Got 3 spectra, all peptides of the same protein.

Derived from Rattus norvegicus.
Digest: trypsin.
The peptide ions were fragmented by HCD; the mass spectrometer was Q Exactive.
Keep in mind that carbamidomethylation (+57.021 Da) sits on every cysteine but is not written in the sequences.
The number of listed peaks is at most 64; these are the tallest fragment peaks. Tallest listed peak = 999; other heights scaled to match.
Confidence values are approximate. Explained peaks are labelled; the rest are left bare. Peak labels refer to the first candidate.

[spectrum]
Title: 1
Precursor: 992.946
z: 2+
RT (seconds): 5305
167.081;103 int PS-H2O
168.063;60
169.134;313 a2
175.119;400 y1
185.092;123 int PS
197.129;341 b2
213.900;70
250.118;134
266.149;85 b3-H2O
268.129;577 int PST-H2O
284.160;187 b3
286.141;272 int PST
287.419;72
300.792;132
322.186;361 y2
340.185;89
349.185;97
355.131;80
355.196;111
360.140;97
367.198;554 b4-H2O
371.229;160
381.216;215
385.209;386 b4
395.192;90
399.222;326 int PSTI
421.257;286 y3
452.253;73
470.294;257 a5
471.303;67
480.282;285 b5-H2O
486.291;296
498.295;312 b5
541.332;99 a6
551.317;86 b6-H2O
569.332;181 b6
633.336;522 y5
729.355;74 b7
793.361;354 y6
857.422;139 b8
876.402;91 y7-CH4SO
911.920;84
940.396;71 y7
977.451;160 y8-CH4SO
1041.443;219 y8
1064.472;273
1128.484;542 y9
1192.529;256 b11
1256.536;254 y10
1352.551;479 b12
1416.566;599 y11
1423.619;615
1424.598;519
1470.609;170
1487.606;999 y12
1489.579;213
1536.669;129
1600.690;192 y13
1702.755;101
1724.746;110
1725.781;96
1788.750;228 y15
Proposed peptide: VPSTIACQSTM[Oxidation]CPDVFR, probability 99%

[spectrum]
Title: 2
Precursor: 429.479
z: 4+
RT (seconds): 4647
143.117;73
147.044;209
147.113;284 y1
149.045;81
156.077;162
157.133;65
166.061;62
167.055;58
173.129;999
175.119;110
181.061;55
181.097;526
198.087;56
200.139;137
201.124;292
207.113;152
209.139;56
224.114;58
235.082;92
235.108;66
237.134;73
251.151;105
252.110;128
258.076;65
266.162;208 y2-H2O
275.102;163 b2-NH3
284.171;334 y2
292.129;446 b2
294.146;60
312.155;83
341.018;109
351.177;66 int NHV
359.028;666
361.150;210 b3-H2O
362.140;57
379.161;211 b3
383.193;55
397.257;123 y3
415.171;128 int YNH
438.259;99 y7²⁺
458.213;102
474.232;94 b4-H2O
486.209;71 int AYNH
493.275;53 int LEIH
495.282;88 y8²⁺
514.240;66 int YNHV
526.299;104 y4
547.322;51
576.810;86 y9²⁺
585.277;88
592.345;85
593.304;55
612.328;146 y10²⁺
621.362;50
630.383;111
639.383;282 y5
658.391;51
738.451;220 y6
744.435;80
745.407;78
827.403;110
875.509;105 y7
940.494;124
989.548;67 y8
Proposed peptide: YQSLAYNHVLEIHK, probability 99%

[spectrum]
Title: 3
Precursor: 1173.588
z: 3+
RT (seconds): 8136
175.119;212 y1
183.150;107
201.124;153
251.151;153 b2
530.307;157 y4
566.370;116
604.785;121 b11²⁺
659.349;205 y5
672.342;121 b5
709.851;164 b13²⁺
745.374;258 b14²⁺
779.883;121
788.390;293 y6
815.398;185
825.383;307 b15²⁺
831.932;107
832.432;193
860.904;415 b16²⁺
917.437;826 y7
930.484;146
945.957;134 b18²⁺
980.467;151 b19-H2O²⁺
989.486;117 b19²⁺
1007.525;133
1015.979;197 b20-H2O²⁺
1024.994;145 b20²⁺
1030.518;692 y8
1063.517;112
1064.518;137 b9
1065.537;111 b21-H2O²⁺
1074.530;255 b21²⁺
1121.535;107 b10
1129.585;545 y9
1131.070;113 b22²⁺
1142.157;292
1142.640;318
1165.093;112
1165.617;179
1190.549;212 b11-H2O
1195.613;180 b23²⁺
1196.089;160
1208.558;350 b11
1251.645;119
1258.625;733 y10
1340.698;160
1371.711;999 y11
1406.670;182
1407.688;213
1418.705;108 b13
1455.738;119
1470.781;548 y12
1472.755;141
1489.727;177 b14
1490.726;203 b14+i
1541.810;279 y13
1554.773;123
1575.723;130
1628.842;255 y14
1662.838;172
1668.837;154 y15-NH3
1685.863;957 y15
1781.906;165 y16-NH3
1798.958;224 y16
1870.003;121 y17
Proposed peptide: HLHHFSTFGGSPLACAIGSAVLEVIEEENLQR, probability 99%

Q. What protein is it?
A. Alanine--glyoxylate aminotransferase 2, mitochondrial (Agxt2, Q64565).

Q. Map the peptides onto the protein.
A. YQSLAYNHVLEIHK (56-69), VPSTIACQSTMCPDVFR (215-231), HLHHFSTFGGSPLACAIGSAVLEVIEEENLQR (372-403).

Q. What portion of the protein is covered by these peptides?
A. They account for 63 of the protein's 512 residues (12%).